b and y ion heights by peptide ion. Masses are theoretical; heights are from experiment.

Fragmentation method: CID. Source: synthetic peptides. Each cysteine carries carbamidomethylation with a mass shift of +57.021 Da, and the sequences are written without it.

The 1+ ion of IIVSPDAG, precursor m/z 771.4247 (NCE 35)
(262.10 0.010) (y3),
(326.24 0.020) (b3),
(359.16 1.000) (y4),
(413.28 0.100) (b4),
(446.19 0.700) (y5),
(510.33 0.050) (b5),
(545.26 0.310) (y6),
(625.36 0.130) (b6),
(658.34 0.020) (y7),
(696.39 0.850) (b7)

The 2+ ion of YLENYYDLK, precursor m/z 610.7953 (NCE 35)
(260.20 0.080) (y2),
(277.15 0.240) (b2),
(375.22 0.090) (y3),
(406.20 0.060) (b3),
(520.24 0.040) (b4),
(529.26 0.030) (y8^2+),
(538.29 0.180) (y4),
(683.30 0.070) (b5),
(701.35 0.100) (y5),
(815.39 0.280) (y6),
(846.37 0.030) (b6),
(944.44 1.000) (y7),
(961.39 0.100) (b7),
(1057.52 0.080) (y8),
(1074.48 0.040) (b8)

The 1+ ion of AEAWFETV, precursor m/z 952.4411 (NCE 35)
(348.18 0.060) (y3),
(458.20 0.100) (b4),
(495.24 0.090) (y4),
(605.27 0.340) (b5),
(681.32 0.170) (y5),
(734.31 0.980) (b6),
(752.36 0.170) (y6),
(835.36 1.000) (b7),
(881.40 0.030) (y7)

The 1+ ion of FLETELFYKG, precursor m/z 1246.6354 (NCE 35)
(367.20 0.033) (y3),
(390.20 0.164) (b3),
(491.25 0.394) (b4),
(514.27 0.426) (y4),
(620.29 0.672) (b5),
(627.35 0.459) (y5),
(733.38 0.771) (b6),
(756.39 0.098) (y6),
(857.44 0.639) (y7),
(880.45 1.000) (b7),
(986.48 0.262) (y8),
(1043.51 0.918) (b8),
(1171.60 0.180) (b9)

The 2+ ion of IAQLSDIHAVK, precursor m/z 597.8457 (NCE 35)
(185.13 0.040) (b2),
(246.18 0.040) (y2),
(313.19 0.300) (b3),
(317.22 0.100) (y3),
(341.70 0.020) (y6^2+),
(385.21 0.020) (y7^2+),
(426.27 0.110) (b4),
(441.76 0.010) (y8^2+),
(454.28 0.170) (y4),
(475.26 0.020) (b9^2+),
(505.79 0.430) (y9^2+),
(513.30 0.040) (b5),
(524.79 0.030) (b10^2+),
(541.30 0.440) (y10^2+),
(567.36 0.170) (y5),
(628.33 0.060) (b6),
(682.39 0.250) (y6),
(741.41 0.060) (b7),
(769.42 1.000) (y7),
(878.47 0.150) (b8),
(882.50 0.690) (y8),
(949.51 0.100) (b9),
(1010.56 0.160) (y9),
(1048.58 0.250) (b10),
(1081.60 0.040) (y10)

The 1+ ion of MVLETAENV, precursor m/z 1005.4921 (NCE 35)
(344.20 0.050) (b3),
(473.24 0.070) (b4),
(533.26 0.180) (y5),
(574.29 0.150) (b5),
(645.33 0.430) (b6),
(662.30 0.110) (y6),
(774.37 0.760) (b7),
(775.38 0.300) (y7),
(874.45 0.030) (y8),
(888.41 1.000) (b8)